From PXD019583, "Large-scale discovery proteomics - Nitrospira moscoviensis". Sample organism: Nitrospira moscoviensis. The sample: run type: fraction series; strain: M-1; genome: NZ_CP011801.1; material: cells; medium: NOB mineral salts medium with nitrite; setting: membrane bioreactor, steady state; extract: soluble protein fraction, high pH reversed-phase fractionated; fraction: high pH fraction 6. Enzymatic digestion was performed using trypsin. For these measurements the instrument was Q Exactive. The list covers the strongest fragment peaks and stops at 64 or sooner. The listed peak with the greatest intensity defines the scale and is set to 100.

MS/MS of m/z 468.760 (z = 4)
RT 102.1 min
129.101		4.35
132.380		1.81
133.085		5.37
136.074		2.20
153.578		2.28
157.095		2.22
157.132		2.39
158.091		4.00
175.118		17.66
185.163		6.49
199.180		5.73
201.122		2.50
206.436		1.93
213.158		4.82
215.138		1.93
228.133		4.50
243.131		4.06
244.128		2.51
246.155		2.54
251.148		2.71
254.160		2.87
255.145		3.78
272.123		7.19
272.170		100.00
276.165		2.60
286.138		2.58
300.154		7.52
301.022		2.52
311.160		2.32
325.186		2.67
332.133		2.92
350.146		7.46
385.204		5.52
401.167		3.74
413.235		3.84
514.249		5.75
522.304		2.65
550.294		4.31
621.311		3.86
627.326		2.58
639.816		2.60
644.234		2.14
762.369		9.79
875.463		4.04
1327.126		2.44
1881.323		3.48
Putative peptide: LVDGVELLADILHPDPR
Certainty: high
Monoisotopic mass: 1871.0153 Da | Backbone bonds with an ion: 5 of 16 | Protein match: ABC-type transport system periplasmic binding protein (NITMOv2_1427, A0A0K2GAE3) | Protein positions: 274-290 | Taxon: Nitrospira moscoviensis | Order not shown by the fragments: L1-V2, D3-G4, V5-L12, H13-D15
Matched peaks: y2 272.170 | y1 175.118 | internal LAD 300.154 | internal HPD 350.146 | internal VDG 272.123 | a2 185.163 | b4 385.204 | b2 213.158 | internal GV-CO 129.101 | internal EL 243.131 | y1-NH3 158.091 | y5 621.311 | internal LLAD 413.235 | y2-NH3 255.145 | internal DGVE 401.167 | y2-H2O 254.160 | internal LH 251.148 | internal GVE 286.138 | y5++ 311.160 | internal GV 157.095 | internal EL-CO 215.138